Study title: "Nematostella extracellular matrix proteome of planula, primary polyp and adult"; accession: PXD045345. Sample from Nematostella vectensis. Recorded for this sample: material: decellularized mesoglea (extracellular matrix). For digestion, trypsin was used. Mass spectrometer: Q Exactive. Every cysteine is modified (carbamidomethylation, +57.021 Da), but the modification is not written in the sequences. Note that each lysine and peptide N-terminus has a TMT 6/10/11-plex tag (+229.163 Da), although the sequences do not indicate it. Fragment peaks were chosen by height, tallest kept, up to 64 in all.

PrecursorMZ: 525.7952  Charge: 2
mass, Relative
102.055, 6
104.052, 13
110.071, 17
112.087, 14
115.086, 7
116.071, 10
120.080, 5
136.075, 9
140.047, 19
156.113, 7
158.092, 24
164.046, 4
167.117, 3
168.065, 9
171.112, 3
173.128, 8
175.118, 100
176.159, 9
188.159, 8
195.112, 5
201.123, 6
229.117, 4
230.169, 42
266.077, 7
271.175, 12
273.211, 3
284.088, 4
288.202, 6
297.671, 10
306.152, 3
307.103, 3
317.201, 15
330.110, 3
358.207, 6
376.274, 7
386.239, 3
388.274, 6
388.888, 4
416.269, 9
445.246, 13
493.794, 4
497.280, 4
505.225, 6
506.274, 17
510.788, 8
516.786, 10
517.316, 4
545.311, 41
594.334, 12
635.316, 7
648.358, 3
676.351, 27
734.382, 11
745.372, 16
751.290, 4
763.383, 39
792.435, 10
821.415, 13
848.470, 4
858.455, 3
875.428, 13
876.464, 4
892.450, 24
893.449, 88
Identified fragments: 175.12: y1+, 230.17: cleaved tag, 545.31: b3+, 763.38: b5+, 676.35: b4+, 158.09: y1-NH3+, 506.27: y4+, 745.37: b5-H2O+, 317.20: b1+, 112.09: R-NH3 immonium, 104.05: M immonium, 271.18: y2-NH3+, 734.38: y6+, 516.79: precursor-H2O++, 416.27: b2+, 173.13: internal-SL-CO, 635.32: y5+, 388.27: a2+, 102.06: E immonium, 358.21: y3-NH3+, 201.12: internal-SL, 288.20: y2+, 517.32: a3+, 848.47: a6+, 876.46: b6+, 229.12: internal-VE, 858.46: b6-H2O+, 648.36: a4+
Interpretation: SVEMSLR (confident)
Calculated monoisotopic mass: 1049.5742 Da
Precursor error: +1.5 ppm
Matched intensity: 56%
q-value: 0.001
Protein's organism: Nematostella vectensis
Observed mass: 1049.576 Da